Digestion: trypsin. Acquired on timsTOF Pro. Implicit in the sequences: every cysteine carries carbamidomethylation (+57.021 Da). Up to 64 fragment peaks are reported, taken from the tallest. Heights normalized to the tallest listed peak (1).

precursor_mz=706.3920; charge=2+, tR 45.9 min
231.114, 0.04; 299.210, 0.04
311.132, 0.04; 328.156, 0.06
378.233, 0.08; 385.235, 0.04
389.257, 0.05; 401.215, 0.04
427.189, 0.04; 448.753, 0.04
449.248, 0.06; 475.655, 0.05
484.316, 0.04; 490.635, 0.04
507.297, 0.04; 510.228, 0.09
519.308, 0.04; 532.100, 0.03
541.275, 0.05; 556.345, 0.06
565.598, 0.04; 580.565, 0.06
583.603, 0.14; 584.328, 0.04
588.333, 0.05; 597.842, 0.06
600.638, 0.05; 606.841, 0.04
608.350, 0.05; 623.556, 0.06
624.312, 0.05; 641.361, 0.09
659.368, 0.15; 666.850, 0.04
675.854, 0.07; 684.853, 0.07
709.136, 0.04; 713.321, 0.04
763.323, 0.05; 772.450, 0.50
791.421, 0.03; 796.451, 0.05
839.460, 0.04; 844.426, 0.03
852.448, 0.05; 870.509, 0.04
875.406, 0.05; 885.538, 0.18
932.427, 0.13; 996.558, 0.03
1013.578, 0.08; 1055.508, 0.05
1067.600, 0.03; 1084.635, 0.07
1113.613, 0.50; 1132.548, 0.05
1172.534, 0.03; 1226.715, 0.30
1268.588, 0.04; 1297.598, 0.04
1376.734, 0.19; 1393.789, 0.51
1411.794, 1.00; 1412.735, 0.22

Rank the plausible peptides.
QAQAQILAAEAAVK [99%]

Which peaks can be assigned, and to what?
311.132 -> b3-17; 328.156 -> b3; 507.297 -> y10(2+); 510.228 -> b5-17; 588.333 -> y6; 597.842 -> y12-18(2+); 606.841 -> y12(2+); 641.361 -> y7-18; 659.368 -> y7; 772.450 -> y8; 885.538 -> y9; 996.558 -> y10-17; 1013.578 -> y10; 1067.600 -> y11-17; 1084.635 -> y11

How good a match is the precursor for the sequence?
That is an error of -9.6 ppm, since the calculated m/z is 706.3988.

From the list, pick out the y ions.
y6, y7, y8, y9, y10, y11 and y12.

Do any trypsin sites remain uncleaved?
Missed cleavages: none.